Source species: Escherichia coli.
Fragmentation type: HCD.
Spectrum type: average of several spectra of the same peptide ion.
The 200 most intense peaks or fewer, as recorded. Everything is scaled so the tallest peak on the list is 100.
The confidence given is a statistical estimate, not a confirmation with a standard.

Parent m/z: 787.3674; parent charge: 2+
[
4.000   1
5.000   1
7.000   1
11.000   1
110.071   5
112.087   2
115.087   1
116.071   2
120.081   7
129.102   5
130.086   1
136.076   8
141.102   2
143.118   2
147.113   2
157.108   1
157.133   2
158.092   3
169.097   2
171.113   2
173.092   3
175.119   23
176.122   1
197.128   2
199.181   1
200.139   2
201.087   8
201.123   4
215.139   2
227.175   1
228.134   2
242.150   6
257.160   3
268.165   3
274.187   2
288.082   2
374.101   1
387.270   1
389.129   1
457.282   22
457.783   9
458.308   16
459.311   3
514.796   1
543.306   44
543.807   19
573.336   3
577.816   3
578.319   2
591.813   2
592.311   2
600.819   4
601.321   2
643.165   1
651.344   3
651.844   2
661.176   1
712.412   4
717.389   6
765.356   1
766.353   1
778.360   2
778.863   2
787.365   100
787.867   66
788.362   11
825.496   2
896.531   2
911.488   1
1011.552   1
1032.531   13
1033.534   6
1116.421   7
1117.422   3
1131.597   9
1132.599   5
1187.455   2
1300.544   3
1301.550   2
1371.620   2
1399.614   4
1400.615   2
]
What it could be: {"C[+39.9949]ETN[+0.9840]GDAIRDALVR": "99%"}
Calculated mass: 1572.7202 Da | Bond coverage: 10 of 13 | Source protein: Malonyl CoA-acyl carrier protein transacylase (fabD, P0AAI9) | Organism: Escherichia coli | Residues the ladder does not order: C1-E2, A7-R9
Fragment assignments: 175.119 is y1 | 274.187 is y2 | 387.270 is y3 | 458.308 is y4 | 573.336 is y5 | 457.282 is y8^2 | 514.796 is y9^2 | 543.306 is y10^2 | 600.819 is y11^2 | 651.344 is y12^2 | 374.101 is b3 | 661.176 is b6 | 1116.421 is b10 | 1187.455 is b11 | 1300.544 is b12 | 1399.614 is b13 | 157.108 is y1-H2O | 158.092 is y1-NH3 | 257.160 is y2-NH3 | 712.412 is y6-NH3 | 825.496 is y7-NH3 | 896.531 is y8-NH3 | 1011.552 is y9-NH3 | 591.813 is y11-H2O^2 | 643.165 is b6-H2O | 1371.620 is a13 | 778.360 is p-H2O^2 | 787.365 is p^2 | 288.082 is N[+0.9840]GD internal | 389.129 is TN[+0.9840]GD internal | 112.087 is R-NH3 immonium | 176.122 is y1 iso1 | 457.783 is y8^2 iso1 | 459.311 is y4 iso1 | 543.807 is y10^2 iso1 | 592.311 is y11-H2O^2 iso1 | 601.321 is y11^2 iso1 | 651.844 is y12^2 iso1 | 778.863 is p-H2O^2 iso1 | 787.867 is p^2 iso1 | 788.362 is p^2 iso2 | 1117.422 is b10 iso1 | 1301.550 is b12 iso1 | 1400.615 is b13 iso1